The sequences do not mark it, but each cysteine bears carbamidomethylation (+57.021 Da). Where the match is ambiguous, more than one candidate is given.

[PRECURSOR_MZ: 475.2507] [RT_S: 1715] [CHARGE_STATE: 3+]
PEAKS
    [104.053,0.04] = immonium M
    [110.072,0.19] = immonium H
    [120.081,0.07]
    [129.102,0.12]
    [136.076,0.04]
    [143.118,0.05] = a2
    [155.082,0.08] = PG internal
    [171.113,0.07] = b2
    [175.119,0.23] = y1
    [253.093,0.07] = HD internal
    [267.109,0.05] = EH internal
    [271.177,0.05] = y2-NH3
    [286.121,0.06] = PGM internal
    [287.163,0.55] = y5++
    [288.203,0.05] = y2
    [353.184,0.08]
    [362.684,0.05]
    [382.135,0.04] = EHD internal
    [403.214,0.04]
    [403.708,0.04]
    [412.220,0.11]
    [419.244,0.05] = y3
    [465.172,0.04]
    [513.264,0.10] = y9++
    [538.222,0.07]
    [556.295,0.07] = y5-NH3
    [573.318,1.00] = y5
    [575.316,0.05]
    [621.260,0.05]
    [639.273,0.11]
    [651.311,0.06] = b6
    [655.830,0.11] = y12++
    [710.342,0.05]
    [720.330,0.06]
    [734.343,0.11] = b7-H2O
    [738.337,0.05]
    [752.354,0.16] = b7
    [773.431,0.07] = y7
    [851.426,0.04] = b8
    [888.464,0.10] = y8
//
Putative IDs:
* IGVEHDTVPGMIR | 99%
Elemental formula: C61H102N18O19S; Share of listed intensity explained: 77%; Cleavages seen: 10 of 12; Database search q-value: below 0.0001; From protein: DUF5723 domain-containing protein (MXAN_6774, Q1CXI2); Residues: 359-371; Protein's organism: Myxococcus xanthus; Order not fixed by the main ion series: V3-E4, P9-G10

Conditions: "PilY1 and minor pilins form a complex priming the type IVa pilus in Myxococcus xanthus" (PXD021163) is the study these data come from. The sample was prepared from Myxococcus xanthus DK 1622. Sample details: strain: DK1622 derivative. The digest was prepared with trypsin. The instrument was Q Exactive.